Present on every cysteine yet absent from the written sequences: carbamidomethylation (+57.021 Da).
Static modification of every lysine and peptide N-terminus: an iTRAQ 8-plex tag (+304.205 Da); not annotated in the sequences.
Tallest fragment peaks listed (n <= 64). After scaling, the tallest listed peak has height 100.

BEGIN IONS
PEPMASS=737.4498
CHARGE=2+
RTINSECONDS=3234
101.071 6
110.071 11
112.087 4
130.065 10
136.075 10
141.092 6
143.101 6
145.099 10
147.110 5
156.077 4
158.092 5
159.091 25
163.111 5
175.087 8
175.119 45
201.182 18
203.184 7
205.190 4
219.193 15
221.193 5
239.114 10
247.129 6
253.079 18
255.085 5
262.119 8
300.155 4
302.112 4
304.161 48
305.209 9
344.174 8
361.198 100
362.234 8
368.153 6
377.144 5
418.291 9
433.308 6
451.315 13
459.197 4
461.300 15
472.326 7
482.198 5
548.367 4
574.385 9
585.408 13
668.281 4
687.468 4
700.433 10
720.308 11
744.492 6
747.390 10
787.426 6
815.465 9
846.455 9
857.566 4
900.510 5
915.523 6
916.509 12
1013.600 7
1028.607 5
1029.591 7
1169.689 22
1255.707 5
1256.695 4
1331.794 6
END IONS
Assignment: GVLLGLVVDER - 0.99
Modifications: only the fixed ones
Elemental formula: C59[13C]7H116N17[15N]O19
Intensity explained: 25%
Cleavages seen: 8 of 10
Source protein: Eukaryotic translation initiation factor 3 subunit H (C7M84_023271, A0A3R7MJQ0)
Organism: Penaeus vannamei
Observed mass: 1472.885 Da
Order not shown by the fragments: V7-D9
Identified fragments: 304.161 is y(2) | 175.119 is y(1) | 461.300 is b(2) | 574.385 is b(3) | 362.234 is b(1) | 1013.600 is y(9) | 433.308 is a(2) | 787.426 is y(7) | 744.492 is b(5) | 158.092 is y(1)-NH3 | 900.510 is y(8) | 687.468 is b(4) | 857.566 is b(6) | 112.087 is imm R-NH3

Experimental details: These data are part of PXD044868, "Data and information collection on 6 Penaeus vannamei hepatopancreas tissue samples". Sample origin: Penaeus vannamei. Sample details: material: hepatopancreas; treatment: white spot syndrome virus infection; time: 12 h post infection. Digestion enzyme: trypsin. The mass spectrometer used for acquisition was Q Exactive HF.